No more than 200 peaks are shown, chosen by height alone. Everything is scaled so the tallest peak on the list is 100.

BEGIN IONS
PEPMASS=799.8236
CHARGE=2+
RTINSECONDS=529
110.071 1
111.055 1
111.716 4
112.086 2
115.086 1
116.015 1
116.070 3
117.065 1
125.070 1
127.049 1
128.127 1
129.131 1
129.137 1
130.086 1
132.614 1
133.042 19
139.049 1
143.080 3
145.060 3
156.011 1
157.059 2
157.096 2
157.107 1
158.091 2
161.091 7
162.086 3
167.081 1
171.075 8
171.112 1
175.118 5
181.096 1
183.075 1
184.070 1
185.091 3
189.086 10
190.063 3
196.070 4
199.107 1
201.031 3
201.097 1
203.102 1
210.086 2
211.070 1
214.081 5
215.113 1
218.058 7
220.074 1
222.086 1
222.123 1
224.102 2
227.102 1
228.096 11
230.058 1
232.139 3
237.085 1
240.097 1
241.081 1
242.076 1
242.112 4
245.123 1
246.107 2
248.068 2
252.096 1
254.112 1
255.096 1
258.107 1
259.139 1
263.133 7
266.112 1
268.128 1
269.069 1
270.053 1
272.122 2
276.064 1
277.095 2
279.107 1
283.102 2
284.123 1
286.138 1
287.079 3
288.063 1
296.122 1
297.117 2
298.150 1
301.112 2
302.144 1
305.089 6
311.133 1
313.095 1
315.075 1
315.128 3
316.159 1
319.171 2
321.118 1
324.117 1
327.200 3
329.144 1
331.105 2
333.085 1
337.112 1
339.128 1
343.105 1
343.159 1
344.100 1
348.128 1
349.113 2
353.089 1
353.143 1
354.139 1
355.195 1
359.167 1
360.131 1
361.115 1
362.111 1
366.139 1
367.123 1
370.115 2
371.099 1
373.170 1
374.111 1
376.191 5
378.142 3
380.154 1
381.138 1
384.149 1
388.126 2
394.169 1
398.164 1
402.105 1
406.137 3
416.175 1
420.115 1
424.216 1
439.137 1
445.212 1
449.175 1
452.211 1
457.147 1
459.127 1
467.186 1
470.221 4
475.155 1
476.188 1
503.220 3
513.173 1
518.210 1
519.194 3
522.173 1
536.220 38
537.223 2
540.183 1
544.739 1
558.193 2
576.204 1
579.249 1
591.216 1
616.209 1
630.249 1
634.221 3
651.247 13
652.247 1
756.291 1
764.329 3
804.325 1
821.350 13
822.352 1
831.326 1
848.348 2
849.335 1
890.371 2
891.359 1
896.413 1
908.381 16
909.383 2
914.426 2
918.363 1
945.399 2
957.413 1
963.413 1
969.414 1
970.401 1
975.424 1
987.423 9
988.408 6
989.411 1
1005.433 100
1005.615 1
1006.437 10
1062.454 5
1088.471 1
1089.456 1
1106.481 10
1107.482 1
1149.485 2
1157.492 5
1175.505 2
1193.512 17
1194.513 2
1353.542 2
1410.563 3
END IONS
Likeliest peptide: TSGC(+57.02)STPSGIDC(+57.02)GSGR (very strong)
Chemical formula: C59H99N21O27S2; Matched intensity: 74%; Cleavages seen: 14 of 15; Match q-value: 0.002
Ions assigned:
* 112.086 = R-NH3 immonium
* 117.065 = int SG-CO
* 127.049 = int SG-H2O
* 128.127 = reporter ion
* 129.131 = reporter ion
* 129.137 = reporter ion
* 133.042 = C(cam) immonium
* 145.060 = int SG
* 157.096 = int PS-CO
* 157.107 = y1-H2O
* 158.091 = y1-NH3
* 161.091 = a2
* 167.081 = int PS-H2O
* 171.075 = b2-H2O
* 171.112 = int GI
* 175.118 = y1
* 181.096 = int TP-H2O
* 185.091 = int PS
* 189.086 = b2
* 190.063 = int GC(+57.02)-CO
* 199.107 = int TP
* 215.113 = y2-NH3
* 218.058 = int GC(+57.02)
* 220.074 = int C(+57.02)S-CO
* 224.102 = int PSG-H2O
* 228.096 = b3-H2O
* 230.058 = int C(+57.02)S-H2O
* 232.139 = y2
* 242.112 = int PSG
* 246.107 = b3
* 248.068 = int C(+57.02)S
* 268.128 = int STP-H2O
* 276.064 = int DC(+57.02)
* 286.138 = int STP
* 287.079 = int SGC(+57.02)-H2O
* 302.144 = y3-NH3
* 305.089 = int SGC(+57.02)
* 319.171 = y3
* 331.105 = int C(+57.02)ST-H2O
* 333.085 = int DC(+57.02)G
* 343.159 = int TPSG
* 349.113 = int C(+57.02)ST
* 355.195 = int PSGI
* 359.167 = y4-NH3
* 362.111 = int C(+57.02)GSG
* 373.170 = int STPS
* 376.191 = y4
* 378.142 = a4
* 388.126 = b4-H2O
* 406.137 = b4
* 420.115 = int DC(+57.02)GS
* 470.221 = int PSGID
* 475.155 = b5-H2O
* 503.220 = y10^2
* 518.210 = y5-H2O
* 519.194 = y5-NH3
* 536.220 = y5
* 537.223 = y5 13C
* 544.739 = y11-H2O^2
* 576.204 = b6-H2O
* 630.249 = int PSGIDC(+57.02)
* 634.221 = y6-NH3
* 651.247 = y6
* 652.247 = y6 13C
* 764.329 = y7
* 804.325 = y8-NH3
* 821.350 = y8
* 822.352 = y8 13C
* 890.371 = y9-H2O
* 891.359 = y9-NH3
* 908.381 = y9
* 909.383 = y9 13C
* 987.423 = y10-H2O
* 988.408 = y10-NH3
* 989.411 = y10-NH3 13C
* 1005.433 = y10
* 1006.437 = y10 13C
* 1088.471 = y11-H2O
* 1089.456 = y11-NH3
* 1106.481 = y11
* 1107.482 = y11 13C
* 1175.505 = y12-H2O
* 1193.512 = y12
* 1194.513 = y12 13C
* 1353.542 = y13
* 1410.563 = y14

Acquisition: Proteins were digested with trypsin. Fragmentation type: HCD.